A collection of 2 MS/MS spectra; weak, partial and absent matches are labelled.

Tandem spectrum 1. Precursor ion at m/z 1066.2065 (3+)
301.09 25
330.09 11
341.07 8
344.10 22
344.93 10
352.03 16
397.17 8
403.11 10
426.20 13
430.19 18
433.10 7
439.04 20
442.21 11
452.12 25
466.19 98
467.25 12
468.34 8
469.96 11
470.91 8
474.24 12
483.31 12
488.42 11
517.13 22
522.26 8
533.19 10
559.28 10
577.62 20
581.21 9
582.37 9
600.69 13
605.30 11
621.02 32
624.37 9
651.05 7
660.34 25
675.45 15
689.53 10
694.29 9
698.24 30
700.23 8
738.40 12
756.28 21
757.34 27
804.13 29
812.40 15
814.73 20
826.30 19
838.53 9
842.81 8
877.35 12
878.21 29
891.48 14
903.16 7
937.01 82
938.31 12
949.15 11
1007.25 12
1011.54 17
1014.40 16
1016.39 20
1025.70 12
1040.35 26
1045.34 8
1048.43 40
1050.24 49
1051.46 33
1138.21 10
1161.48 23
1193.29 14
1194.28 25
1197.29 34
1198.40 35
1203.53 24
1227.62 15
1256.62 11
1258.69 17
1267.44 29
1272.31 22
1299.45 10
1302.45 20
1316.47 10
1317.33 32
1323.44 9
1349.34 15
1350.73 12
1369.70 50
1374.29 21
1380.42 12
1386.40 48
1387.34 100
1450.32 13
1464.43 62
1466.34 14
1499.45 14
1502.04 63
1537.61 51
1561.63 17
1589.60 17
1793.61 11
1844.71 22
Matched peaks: 466.19 is y4, 581.21 is y5, 694.29 is y6, 938.31 is y8, 1198.40 is y10, 1299.45 is y11, 1386.40 is y12, 1499.45 is y13, 1045.34 is y18(2+), 1194.28 is b12, 397.17 is b4-17, 467.25 is y4 13C
Rank 1: LSVNSVTAGDYSRPLHISTFIN(deam)ELDSGFR (confidence 0.70)
Measured neutral mass: 3195.598 Da

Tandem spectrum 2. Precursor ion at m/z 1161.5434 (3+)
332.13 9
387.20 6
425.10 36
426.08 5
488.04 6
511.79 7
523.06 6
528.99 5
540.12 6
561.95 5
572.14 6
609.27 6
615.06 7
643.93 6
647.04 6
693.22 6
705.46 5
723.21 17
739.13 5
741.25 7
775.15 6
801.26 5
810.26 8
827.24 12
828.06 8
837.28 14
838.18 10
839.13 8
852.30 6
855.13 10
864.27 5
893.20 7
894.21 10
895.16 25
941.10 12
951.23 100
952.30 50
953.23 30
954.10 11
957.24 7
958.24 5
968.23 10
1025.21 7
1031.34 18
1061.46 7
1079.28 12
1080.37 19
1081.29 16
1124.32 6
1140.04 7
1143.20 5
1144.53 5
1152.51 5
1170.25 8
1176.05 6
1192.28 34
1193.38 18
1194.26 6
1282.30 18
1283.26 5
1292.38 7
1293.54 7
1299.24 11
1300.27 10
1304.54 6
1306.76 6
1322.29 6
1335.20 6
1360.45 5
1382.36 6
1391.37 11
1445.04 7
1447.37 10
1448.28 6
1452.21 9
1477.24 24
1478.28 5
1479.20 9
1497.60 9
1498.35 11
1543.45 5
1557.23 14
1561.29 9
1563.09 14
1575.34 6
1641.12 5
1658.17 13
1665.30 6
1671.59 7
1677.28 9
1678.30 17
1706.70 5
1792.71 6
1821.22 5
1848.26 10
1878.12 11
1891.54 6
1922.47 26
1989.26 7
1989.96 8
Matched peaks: 425.10 is y3, 540.12 is y4, 837.28 is y7, 894.21 is y8, 951.23 is y9, 1079.28 is y10, 1192.28 is y11, 528.99 is b5, 723.21 is b7, 810.26 is b8, 957.24 is b9, 1170.25 is b11, 1299.24 is b12, 1561.29 is b14, 1891.54 is b17, 523.06 is y4-17, 1152.51 is b11-18, 1282.30 is b12-17, 1543.45 is b14-18, 426.08 is y3 13C, 952.30 is y9 13C, 1193.38 is y11 13C, 1283.26 is b12-17 13C, 1300.27 is b12 13C
Rank 1: SIVNN(deam)GHSFNVEFDDSQDNAVLKGGPLSDSYR (confidence 0.80); else SIVN(deam)NGHSFNVEFDDSQDNAVLKGGPLSDSYR (confidence 0.15)
Measured neutral mass: 3481.608 Da

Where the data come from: The material is from Mus musculus. The study asks which retinal proteins change with elevated intraocular pressure in the magnetic microbead mouse model of glaucoma, with sex as a biological variable. Retinas from male and female ocular hypertensive and normotensive mice (n=4 per group) were analysed by label-free shotgun proteomics, with duplicate injections. Retinas lysed in 8 M urea/ammonium bicarbonate, reduced, alkylated, trypsin digested, C18 desalted; nanoLC (BioZen Peptide XB-C18) with positive ESI on LTQ Orbitrap Velos Pro, data-dependent CID MS/MS, label-free quantification. The sample was digested using trypsin. Instrument | LTQ Orbitrap Velos. The fragment scans are low resolution (about ±0.5 m/z).